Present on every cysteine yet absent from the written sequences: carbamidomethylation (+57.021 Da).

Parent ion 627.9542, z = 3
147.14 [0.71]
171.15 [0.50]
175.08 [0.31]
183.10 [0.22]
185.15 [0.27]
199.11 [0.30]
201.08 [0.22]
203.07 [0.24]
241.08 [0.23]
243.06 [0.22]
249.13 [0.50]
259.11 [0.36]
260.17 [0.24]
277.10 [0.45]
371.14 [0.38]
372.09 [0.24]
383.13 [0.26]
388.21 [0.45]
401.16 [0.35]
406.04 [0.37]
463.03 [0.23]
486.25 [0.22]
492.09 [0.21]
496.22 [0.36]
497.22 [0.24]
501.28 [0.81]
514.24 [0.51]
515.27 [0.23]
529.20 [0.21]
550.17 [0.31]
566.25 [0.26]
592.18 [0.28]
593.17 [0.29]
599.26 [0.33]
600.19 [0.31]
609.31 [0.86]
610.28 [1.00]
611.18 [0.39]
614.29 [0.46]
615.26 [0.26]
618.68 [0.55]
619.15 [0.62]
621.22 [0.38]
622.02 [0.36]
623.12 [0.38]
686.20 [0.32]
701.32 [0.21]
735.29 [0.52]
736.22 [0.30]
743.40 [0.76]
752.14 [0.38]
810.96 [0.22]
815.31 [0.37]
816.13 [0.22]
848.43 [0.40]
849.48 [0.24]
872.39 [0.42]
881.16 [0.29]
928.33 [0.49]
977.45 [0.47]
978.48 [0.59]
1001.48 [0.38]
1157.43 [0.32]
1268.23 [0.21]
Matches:
  VDM[Oxidation]TCEEEEELLQLK: 99%
Modifications: oxidation on M3
Calculated mass: 1880.8383 Da
Precursor error: +1.3 ppm
Explained intensity: 27%
Backbone bonds with an ion: 11 of 14
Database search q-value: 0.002
Stretches of unproven order: V1-T4
Assigned peaks:
  147.14 y1+
  243.06 y2-NH3+
  260.17 y2+
  388.21 y3+
  463.03 b4+
  501.28 y4+
  566.25 y9++
  614.29 y5+
  623.12 b5+
  701.32 y11-H2O++
  743.40 y6+
  752.14 b6+
  872.39 y7+
  881.16 b7+
  1001.48 y8+
  1268.23 b10+

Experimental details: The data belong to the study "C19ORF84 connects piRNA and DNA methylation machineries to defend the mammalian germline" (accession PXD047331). Species: Mus musculus. The sample was digested using trypsin. How were the spectra acquired? On Orbitrap Fusion Lumos, using HCD. Expect fragment mass errors of up to 0.5 m/z.